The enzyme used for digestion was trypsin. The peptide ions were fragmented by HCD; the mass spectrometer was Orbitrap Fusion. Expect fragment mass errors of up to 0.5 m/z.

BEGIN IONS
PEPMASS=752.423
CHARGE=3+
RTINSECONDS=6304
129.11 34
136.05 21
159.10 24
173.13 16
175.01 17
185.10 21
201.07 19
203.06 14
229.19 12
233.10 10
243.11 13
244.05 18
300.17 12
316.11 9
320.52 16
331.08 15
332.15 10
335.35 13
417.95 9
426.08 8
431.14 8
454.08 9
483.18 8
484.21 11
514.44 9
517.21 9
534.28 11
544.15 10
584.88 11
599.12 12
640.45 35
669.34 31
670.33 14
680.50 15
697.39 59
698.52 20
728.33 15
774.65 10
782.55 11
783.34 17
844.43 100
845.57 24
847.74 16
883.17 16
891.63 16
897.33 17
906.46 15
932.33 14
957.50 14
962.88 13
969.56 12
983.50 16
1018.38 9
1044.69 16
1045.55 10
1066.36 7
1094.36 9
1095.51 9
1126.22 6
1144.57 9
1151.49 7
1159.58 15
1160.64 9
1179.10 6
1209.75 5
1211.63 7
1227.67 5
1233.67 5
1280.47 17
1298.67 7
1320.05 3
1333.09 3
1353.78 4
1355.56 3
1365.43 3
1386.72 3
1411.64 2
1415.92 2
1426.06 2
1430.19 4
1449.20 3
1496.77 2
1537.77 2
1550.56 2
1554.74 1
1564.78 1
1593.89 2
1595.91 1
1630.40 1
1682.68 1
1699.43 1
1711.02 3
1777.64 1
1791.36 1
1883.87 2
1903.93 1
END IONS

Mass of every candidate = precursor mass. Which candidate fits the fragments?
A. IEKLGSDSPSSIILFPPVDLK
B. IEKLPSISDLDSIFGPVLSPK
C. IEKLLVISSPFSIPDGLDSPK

Candidate B, IEKLPSISDLDSIFGPVLSPK.

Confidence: 99%
Peaks accounted for:
- 844.43: y8
- 697.39: y7
- 640.45: y6
- 129.11: y1-18
- 845.57: y8 M+1
- 698.52: y7 M+1
- 244.05: y2
- 983.50: b9
- 1044.69: y10
- 1159.58: y11
- 906.46: b17(2+)
- 331.08: y3
- 957.50: y9
- 962.88: b18(2+)
- 243.11: b2
- 484.21: b4
- 1045.55: y10 M+1
- 1160.64: y11 M+1
- 1211.63: b11
- 1298.67: b12
- 1411.64: b13